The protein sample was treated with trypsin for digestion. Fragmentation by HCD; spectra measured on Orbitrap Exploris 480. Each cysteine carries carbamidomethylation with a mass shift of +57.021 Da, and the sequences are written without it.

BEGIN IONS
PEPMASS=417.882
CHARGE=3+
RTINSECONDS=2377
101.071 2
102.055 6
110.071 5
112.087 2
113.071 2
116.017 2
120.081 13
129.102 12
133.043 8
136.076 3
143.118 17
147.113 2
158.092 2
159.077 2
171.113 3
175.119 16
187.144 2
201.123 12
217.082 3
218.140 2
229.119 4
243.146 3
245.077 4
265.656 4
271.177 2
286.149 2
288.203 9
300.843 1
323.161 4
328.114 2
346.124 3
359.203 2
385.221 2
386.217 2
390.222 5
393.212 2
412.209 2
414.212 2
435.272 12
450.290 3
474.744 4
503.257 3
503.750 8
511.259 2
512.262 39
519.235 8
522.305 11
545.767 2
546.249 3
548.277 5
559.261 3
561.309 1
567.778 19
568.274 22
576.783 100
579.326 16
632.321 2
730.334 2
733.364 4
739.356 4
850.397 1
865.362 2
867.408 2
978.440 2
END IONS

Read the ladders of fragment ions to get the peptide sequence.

Given a precursor m/z of 417.882 and a charge of 3+, the neutral mass equals 1250.624 Da.

y ladder as read from the C-terminus, with water plus a proton (19.018) as the base:
y1 175.119: +156.101 = R
y2 288.203: +113.084 = L/I
y3 435.272: +147.069 = F
y4 522.305: +87.033 = S
y5 579.326: +57.021 = G
y6 739.356: +160.030 = C(+57.02)
y7 867.408: +128.052 = Q
Remaining mass between the last y ion and MH+: 384.22 = an unassigned stretch

b series, N-terminal end first, starting from the mass of a proton (1.007):
b2 229.119: +228.112 = maybe D + L/I, or E + V, or M + P; order not shown
b3 385.221: +156.102 = R
b(n) 730.334: +345.113 = an unassigned stretch

Result: (228.112 Da)RQCGSFLR, incomplete where a mass is shown. Any L could be I.

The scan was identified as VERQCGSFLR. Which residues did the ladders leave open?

228.112: VE, 228.111 by calculation
The whole peptide comes to 1250.619 Da, against 1250.624 measured.

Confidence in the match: confident
Fragment annotation: Q immonium at 101.07; E immonium at 102.06; R-NH3 immonium at 112.09; F immonium at 120.08; C(cam) immonium at 133.04; y1-NH3 at 158.09; y1 at 175.12; a2 at 201.12; y3 2+ at 218.14; b2 at 229.12; y2-NH3 at 271.18; internal-ER at 286.15; y2 at 288.20; b3 at 385.22; parent-NH3 3+ at 412.21; internal-ERQ at 414.21; y3 at 435.27; y8-H2O 2+ at 503.26; y8-NH3 2+ at 503.75; y8 2+ at 512.26; y4 at 522.31; y5-H2O at 561.31; y9-H2O 2+ at 567.78; y9-NH3 2+ at 568.27; y9 2+ at 576.78; y5 at 579.33; b6 at 730.33; y6 at 739.36; y7-NH3 at 850.40; y7 at 867.41